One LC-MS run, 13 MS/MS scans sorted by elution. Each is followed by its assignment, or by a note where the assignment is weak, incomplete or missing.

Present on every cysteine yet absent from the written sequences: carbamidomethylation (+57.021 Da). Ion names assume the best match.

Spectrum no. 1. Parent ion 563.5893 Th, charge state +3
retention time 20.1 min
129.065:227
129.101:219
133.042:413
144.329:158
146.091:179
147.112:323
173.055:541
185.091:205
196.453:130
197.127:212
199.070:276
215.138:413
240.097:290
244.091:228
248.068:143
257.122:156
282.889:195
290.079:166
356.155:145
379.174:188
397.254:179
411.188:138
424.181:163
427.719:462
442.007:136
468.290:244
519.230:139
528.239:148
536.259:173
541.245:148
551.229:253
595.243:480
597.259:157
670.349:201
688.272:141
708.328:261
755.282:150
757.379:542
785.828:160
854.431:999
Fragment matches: 147.112 -> y1, 397.254 -> y3, 468.290 -> y4, 670.349 -> y6, 757.379 -> y7, 854.431 -> y8, 427.719 -> y8²⁺, 257.122 -> b2, 129.101 -> y1-H2O, 240.097 -> b2-NH3, 528.239 -> b5-H2O, 688.272 -> b6-H2O, 595.243 -> internal PSSDAH, 133.042 -> C(cam) immonium
Possible sequences:
- QQTTSCEPSSDAHIK, probability 99%
Theoretical neutral mass: 1687.7472 Da | Precursor error: -0.6 ppm | Bond coverage: 7 of 14 | From protein: Phosphatidylinositol 3-kinase regulatory subunit alpha (PIK3R1, A0A671WK11)

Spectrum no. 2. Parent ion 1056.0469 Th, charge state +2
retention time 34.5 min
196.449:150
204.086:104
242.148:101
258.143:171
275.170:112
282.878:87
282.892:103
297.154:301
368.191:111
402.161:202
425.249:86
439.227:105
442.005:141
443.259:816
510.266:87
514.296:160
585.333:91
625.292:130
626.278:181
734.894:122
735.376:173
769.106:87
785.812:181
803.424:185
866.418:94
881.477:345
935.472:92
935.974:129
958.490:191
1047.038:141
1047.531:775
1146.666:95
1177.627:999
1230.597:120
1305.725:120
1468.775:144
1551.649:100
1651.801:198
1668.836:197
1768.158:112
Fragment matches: 275.170 -> y2, 443.259 -> y4, 514.296 -> y5, 585.333 -> y6, 881.477 -> y9, 1177.627 -> y13, 1305.725 -> y14, 1468.775 -> y15, 734.894 -> y15²⁺, 935.472 -> y19²⁺, 242.148 -> b2, 1230.597 -> b12, 1668.836 -> b17, 258.143 -> y2-NH3, 425.249 -> y4-H2O, 510.266 -> b5-H2O, 625.292 -> b6-H2O, 626.278 -> b6-NH3, 1651.801 -> b17-NH3, 1047.038 -> parent-H2O²⁺, 1047.531 -> parent-NH3²⁺, 297.154 -> internal PAQ, 368.191 -> internal APAQ, 402.161 -> internal TGQD, 439.227 -> internal PAQAA, 935.974 -> y19²⁺ 13C
Possible sequences:
- QITGQDYKPGAAPAQAAPAQK, probability 90%
Theoretical neutral mass: 2110.0807 Da | Precursor error: -0.7 ppm | Bond coverage: 9 of 20 | From protein: Bifunctional glutamate/proline--tRNA ligase (EPRS1, A0A671YUF6)

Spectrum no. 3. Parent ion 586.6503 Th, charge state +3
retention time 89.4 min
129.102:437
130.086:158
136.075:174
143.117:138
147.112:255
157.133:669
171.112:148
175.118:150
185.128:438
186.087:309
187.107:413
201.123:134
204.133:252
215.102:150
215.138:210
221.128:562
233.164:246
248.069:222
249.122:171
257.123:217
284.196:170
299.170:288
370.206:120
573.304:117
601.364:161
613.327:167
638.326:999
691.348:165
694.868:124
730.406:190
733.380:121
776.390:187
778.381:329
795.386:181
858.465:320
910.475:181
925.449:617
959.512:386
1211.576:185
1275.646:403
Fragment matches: 147.112 -> y1, 204.133 -> y2, 1275.646 -> y11, 638.326 -> y11²⁺, 694.868 -> y12²⁺, 185.128 -> b2, 299.170 -> b3, 370.206 -> b4, 129.102 -> y1-H2O, 130.086 -> y1-NH3, 187.107 -> y2-NH3, 157.133 -> a2, 257.123 -> internal ANA, 136.075 -> Y immonium
Possible sequences:
- LANALPGPYRQEMLGK, probability 90%
Theoretical neutral mass: 1756.9294 Da | Precursor error: -0.2 ppm | Bond coverage: 6 of 15 | From protein: Vinculin (VCL, A0A671YIS2)

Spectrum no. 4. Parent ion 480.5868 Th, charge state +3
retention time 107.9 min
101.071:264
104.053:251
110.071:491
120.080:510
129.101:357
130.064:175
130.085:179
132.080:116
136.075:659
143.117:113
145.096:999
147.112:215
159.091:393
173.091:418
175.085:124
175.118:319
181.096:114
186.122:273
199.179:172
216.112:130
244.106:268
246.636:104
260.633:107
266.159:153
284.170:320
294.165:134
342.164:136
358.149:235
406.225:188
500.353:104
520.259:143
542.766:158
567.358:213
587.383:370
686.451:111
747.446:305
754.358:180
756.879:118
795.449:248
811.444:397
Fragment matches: 147.112 -> y1, 284.170 -> y2, 567.358 -> y5, 811.444 -> y7, 406.225 -> y7²⁺, 173.091 -> b2, 129.101 -> y1-H2O, 130.085 -> y1-NH3, 266.159 -> y2-H2O, 747.446 -> y7-CH4SO, 145.096 -> a2, 358.149 -> internal GWN, 104.053 -> M immonium, 110.071 -> H immonium, 159.091 -> W immonium
Possible sequences:
- TAGWNVPM[Oxidation]GLIHK, probability 90%
Theoretical neutral mass: 1438.7391 Da | Precursor error: -0.4 ppm | Bond coverage: 5 of 12

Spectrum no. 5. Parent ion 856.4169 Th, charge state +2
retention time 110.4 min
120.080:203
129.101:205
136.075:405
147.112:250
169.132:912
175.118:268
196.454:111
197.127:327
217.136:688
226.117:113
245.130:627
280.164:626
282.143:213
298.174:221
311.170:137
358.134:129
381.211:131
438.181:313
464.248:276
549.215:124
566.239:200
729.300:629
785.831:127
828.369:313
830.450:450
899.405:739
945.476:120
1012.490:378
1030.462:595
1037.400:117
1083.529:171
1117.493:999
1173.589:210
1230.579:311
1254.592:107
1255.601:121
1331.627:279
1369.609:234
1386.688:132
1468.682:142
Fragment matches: 175.118 -> y1, 1030.462 -> y8, 1117.493 -> y9, 1230.579 -> y10, 1331.627 -> y11, 282.143 -> b3, 381.211 -> b4, 464.248 -> b5-H2O, 280.164 -> internal PVT-H2O, 298.174 -> internal PVT
Possible sequences:
- [Acetyl]-AAPVTISPEEEEELR, probability 90%
Theoretical neutral mass: 1710.8312 Da | Precursor error: -7.0 ppm | Bond coverage: 6 of 14 | From protein: Lymphocyte cytosolic protein 1 (L-plastin) (LCP1, A0A671TQQ4)

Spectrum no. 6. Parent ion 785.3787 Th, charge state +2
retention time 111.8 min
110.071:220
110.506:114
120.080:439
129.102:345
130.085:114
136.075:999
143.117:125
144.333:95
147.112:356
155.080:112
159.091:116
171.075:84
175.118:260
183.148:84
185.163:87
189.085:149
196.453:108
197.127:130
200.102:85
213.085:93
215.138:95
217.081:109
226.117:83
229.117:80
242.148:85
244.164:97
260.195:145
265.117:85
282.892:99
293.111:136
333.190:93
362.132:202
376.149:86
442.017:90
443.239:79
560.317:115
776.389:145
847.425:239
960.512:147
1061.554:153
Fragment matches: 147.112 -> y1, 333.190 -> y2, 560.317 -> y4, 776.389 -> y6, 847.425 -> y7, 960.512 -> y8, 1061.554 -> y9, 217.081 -> b2, 129.102 -> y1-H2O, 130.085 -> y1-NH3, 443.239 -> y3-H2O, 362.132 -> b3-H2O, 189.085 -> a2, 197.127 -> internal TL-H2O, 215.138 -> internal TL, 265.117 -> internal TY, 293.111 -> internal YE, 136.075 -> Y immonium, 159.091 -> W immonium
Possible sequences:
- DTYETLATDVQWK, probability 99%
Theoretical neutral mass: 1568.7359 Da | Precursor error: +4.5 ppm | Bond coverage: 8 of 12 | From protein: Uncharacterized protein (ppp4r1l, A0A671U3J2)

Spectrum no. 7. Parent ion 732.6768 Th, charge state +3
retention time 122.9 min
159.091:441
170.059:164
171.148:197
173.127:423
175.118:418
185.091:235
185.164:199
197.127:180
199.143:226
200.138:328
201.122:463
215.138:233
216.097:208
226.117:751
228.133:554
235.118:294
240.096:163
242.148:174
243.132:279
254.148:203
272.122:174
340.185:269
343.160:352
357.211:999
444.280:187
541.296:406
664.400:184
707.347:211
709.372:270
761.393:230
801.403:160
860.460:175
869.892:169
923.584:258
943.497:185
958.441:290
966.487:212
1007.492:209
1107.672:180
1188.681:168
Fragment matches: 175.118 -> y1, 958.441 -> y7, 869.892 -> y14²⁺, 159.091 -> W immonium
Possible sequences:
- WGTIEVENTAHCEFAYLR, probability 60%

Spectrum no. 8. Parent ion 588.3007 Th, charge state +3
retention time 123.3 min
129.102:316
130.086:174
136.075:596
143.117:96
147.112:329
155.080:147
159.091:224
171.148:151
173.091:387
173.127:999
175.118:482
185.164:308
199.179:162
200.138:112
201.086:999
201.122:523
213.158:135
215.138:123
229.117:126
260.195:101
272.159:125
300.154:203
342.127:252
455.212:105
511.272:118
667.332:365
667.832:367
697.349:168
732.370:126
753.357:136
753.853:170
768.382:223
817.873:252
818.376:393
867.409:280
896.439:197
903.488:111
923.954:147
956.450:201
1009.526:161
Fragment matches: 175.118 -> y1, 511.272 -> y4, 697.349 -> y5, 768.382 -> y6, 896.439 -> y7, 1009.526 -> y8, 732.370 -> y12²⁺, 201.086 -> b2, 300.154 -> b3, 173.091 -> a2, 272.159 -> a3, 342.127 -> internal PED, 455.212 -> internal EVPE, 159.091 -> W immonium
Possible sequences:
- AEVPEDILQAWAQHR, probability 99%
Theoretical neutral mass: 1761.8798 Da | Precursor error: +0.2 ppm | Bond coverage: 8 of 14 | From protein: FAST kinase domain-containing protein 4 (TBRG4, A0A671TVS8)

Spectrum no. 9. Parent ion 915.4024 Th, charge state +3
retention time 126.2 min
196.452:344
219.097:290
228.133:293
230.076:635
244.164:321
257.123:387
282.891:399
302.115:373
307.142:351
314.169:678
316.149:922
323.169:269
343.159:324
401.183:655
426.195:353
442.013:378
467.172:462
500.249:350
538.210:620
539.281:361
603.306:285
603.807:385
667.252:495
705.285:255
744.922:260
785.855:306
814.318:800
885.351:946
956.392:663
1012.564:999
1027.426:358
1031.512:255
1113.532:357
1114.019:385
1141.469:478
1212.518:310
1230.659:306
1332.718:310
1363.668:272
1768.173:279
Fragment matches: 307.142 -> y2, 467.172 -> y3, 538.210 -> y4, 667.252 -> y5, 814.318 -> y6, 885.351 -> y7, 956.392 -> y8, 1027.426 -> y9, 1141.469 -> y10, 1212.518 -> y11, 314.169 -> b3, 257.123 -> internal ANA, 343.159 -> internal NLD
Possible sequences:
- IAEINFNLDADDNSANAAAFEACCK, probability 90%
Theoretical neutral mass: 2743.1854 Da | Precursor error: -0.0 ppm | Bond coverage: 11 of 24 | From protein: Protein phosphatase 6, regulatory subunit 2a (PPP6R2, A0A671Y9Z8)

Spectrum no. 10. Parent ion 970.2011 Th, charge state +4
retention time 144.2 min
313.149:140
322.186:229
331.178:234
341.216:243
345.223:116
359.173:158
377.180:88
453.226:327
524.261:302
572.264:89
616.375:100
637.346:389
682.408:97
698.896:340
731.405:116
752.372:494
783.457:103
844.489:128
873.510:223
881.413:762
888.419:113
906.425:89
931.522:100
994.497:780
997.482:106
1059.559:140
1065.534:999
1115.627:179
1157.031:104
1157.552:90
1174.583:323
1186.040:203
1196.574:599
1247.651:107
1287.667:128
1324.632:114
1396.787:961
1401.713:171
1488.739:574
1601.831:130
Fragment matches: 322.186 -> y2, 453.226 -> y3, 524.261 -> y4, 637.346 -> y5, 752.372 -> y6, 881.413 -> y7, 994.497 -> y8, 1065.534 -> y9, 1196.574 -> y10, 1324.632 -> y11, 359.173 -> b4, 888.419 -> b9, 906.425 -> b18²⁺, 1157.031 -> b23²⁺, 997.482 -> b20-H2O²⁺, 331.178 -> a4, 313.149 -> internal PSQ
Possible sequences:
- MGAVSQTNVNLVGSHCGVSIGEDGPSQMALEDLAMFR, probability 90%
Theoretical neutral mass: 3876.7903 Da | Precursor error: -3.9 ppm | Bond coverage: 14 of 36 | From protein: Transketolase (TKTL2, A0A671USA3)

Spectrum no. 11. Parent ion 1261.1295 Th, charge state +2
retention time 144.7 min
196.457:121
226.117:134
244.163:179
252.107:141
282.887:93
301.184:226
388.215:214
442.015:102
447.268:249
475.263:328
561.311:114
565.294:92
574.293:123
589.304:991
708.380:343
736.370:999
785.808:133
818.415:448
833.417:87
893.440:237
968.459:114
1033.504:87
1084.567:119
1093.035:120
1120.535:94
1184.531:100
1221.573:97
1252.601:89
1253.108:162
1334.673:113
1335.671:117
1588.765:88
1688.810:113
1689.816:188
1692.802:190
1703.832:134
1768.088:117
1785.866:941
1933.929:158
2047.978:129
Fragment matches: 244.163 -> y2, 301.184 -> y3, 388.215 -> y4, 574.293 -> y5, 818.415 -> y7, 1033.504 -> y10, 1120.535 -> y11, 1221.573 -> y12, 1334.673 -> y13, 1688.810 -> y16, 1785.866 -> y17, 893.440 -> y17²⁺, 475.263 -> b4, 589.304 -> b5, 736.370 -> b6, 833.417 -> b7, 1703.832 -> b16, 447.268 -> a4, 561.311 -> a5, 708.380 -> a6, 1252.601 -> parent-NH3²⁺, 226.117 -> internal GAP, 252.107 -> internal HN, 565.294 -> internal PPEQL, 1253.108 -> parent-NH3²⁺ 13C, 1335.671 -> y13 13C, 1689.816 -> y16 13C
Possible sequences:
- [Gln->pyro-Glu]-QLLHNFPPEQLTSSGAPFWSGPK, probability 99%
Theoretical neutral mass: 2520.2438 Da | Precursor error: +0.3 ppm | Bond coverage: 13 of 22 | From protein: E1 ubiquitin-activating enzyme (uba1, A0A671UQN0)

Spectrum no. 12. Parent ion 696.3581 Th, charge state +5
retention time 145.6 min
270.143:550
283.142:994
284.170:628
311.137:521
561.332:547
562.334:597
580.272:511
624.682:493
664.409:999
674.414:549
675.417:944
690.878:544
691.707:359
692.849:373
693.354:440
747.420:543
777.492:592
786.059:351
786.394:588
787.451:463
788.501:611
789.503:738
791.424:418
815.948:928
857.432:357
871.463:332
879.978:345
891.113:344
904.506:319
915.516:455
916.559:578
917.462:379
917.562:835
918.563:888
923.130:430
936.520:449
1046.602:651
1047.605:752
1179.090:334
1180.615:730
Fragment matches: 284.170 -> y2, 664.409 -> y6, 777.492 -> y7, 786.059 -> y21³⁺, 923.130 -> y25³⁺, 311.137 -> b2, 580.272 -> b5-H2O, 693.354 -> b6-H2O, 283.142 -> a2, 786.394 -> y21³⁺ 13C
Possible sequences:
- FYTSVIPTNVFGPHDNFNIEDGHVLPGLIHK, probability 60%

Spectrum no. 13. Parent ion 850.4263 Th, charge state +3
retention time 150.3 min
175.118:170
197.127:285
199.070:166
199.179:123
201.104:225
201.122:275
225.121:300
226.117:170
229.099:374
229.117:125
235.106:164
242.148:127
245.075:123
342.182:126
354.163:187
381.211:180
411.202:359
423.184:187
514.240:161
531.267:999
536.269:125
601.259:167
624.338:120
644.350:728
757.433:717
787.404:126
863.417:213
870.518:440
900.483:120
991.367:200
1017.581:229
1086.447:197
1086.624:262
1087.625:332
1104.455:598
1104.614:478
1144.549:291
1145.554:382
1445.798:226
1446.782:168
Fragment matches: 175.118 -> y1, 531.267 -> y4, 644.350 -> y5, 757.433 -> y6, 870.518 -> y7, 1017.581 -> y8, 1104.614 -> y9, 1445.798 -> y12, 242.148 -> b2, 991.367 -> b10, 1104.455 -> b11, 514.240 -> y4-NH3, 1145.554 -> y21-H2O²⁺, 225.121 -> b2-NH3, 354.163 -> b3-NH3, 1086.447 -> b11-H2O, 201.104 -> internal PM-CO, 201.122 -> internal IS, 229.099 -> internal PM, 235.106 -> internal SF, 342.182 -> internal LPM
Possible sequences:
- QIEGSSDCGGLPMISFLILPMQR, probability 90%
Theoretical neutral mass: 2548.2488 Da | Precursor error: +3.2 ppm | Bond coverage: 10 of 22 | From protein: Rho guanine nucleotide exchange factor (GEF) 16 (ARHGEF16, A0A671TKS1)

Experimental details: Sample source (organism): Sparus aurata. Sample details: material: skin mucus; treatment: repeated net-handling. The protease used was trypsin. MS used: Q Exactive.